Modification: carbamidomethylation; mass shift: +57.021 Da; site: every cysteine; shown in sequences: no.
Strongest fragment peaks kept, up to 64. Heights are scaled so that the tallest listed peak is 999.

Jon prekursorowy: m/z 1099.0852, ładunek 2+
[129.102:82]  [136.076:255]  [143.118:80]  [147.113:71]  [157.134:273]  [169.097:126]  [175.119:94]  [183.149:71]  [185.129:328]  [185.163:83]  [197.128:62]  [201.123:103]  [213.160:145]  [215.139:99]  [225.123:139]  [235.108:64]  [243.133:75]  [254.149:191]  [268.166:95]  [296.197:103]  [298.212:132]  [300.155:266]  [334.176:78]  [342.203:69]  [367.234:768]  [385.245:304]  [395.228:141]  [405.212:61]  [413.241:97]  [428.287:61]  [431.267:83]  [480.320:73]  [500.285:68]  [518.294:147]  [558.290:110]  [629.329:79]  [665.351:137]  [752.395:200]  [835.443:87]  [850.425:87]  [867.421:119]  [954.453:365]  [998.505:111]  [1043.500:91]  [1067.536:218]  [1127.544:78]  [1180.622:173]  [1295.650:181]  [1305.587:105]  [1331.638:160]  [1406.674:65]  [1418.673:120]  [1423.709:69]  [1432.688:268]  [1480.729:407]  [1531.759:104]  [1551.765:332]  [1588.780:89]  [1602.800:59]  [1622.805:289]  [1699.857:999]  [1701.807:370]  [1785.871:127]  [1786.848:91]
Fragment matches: 175.119: y1 | 835.443: y8 | 998.505: y9 | 1127.544: y10 | 1331.638: y12 | 1432.688: y13 | 1531.759: y14 | 1602.800: y15 | 1699.857: y16 | 850.425: y16++ | 185.129: b2 | 298.212: b3 | 385.245: b4 | 367.234: b4-H2O | 480.320: b5-H2O | 157.134: a2 | 268.166: internal PAV | 334.176: internal YGL | 405.212: internal VTGF | 136.076: immonium Y
Call: AILSIPAVTGFEYGLGFQASR (confidence 99%)
Calculated monoisotopic mass: 2196.1579 Da
Error: -0.9 ppm
Explained intensity: 42%
Residues whose order the peaks leave open: A1-I2, G10-F11, G14-S20
Further peaks fit a co-eluting peptide: ELGLYAAGQDLLSDSFSGNLK (2+), giving 147.113: y1 | 243.133: b2 | 300.155: b3 | 413.241: b4 | 518.294: y5 | 752.395: y7 | 867.421: y8 | 954.453: y9 | 1067.536: y10 | 1180.622: y11 | 1295.650: y12 | 1423.709: y13 | 1480.729: y14 | 1551.765: y15 | 1622.805: y16 | 1785.871: y17

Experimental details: Recorded for this sample: organism: Metallosphaera javensis; material: whole cells; treatment: none (host monoculture). The digesting enzyme was trypsin. Run on Orbitrap Exploris 480, fragmented with HCD.